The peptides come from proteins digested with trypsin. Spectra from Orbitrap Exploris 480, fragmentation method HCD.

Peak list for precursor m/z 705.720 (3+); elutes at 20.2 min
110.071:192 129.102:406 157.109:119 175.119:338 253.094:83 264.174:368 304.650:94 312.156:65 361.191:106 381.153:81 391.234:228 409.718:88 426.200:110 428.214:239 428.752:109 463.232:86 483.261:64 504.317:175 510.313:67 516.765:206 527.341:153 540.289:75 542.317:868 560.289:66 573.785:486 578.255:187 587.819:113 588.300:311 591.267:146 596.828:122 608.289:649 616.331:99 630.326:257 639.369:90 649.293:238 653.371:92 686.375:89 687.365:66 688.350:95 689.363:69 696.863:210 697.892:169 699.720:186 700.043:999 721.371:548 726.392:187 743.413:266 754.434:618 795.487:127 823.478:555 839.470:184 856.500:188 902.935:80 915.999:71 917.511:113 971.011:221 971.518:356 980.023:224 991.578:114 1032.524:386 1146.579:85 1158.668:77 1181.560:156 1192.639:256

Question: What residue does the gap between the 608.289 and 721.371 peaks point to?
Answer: The separation is 113.082, consistent with leucine or isoleucine (L/I) at residue mass 113.084.

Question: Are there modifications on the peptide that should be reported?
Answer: No.

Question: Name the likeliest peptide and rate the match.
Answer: RQAHDIPVDNIISEPVRR 99%

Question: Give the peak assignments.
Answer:
y1 175.12
y4 527.34
y4++ 264.17
y6 743.41
y7 856.50
y7++ 428.75
y9++ 542.32
y12++ 697.89
y13++ 754.43
y16++ 916.00
y17++ 980.02
b5 608.29
b5++ 304.65
b6 721.37
b6++ 361.19
b7++ 409.72
b9 1032.52
b9++ 516.77
b10++ 573.79
b11++ 630.33
b17++ 971.01
y1-H2O 157.11
y4-NH3 510.31
y6-NH3 726.39
y7-NH3 839.47
y17-NH3++ 971.52
b5-NH3 591.27
precursor-H2O+++ 699.72
precursor-NH3+++ 700.04
int(HD) 253.09
int(PVD) 312.16
int(PVDN) 426.20
int(HDIP) 463.23
Imm-H 110.07

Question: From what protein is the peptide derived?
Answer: mannose-1-phosphate guanylyltransferase (Amuc_1192, B2URD2), residues 68 to 85.

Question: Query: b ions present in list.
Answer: b5, b6, b7, b9, b10, b11 and b17.

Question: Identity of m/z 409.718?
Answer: m/z 409.718: b7++, the first 7 residues (RQAHDIP), charge 2+.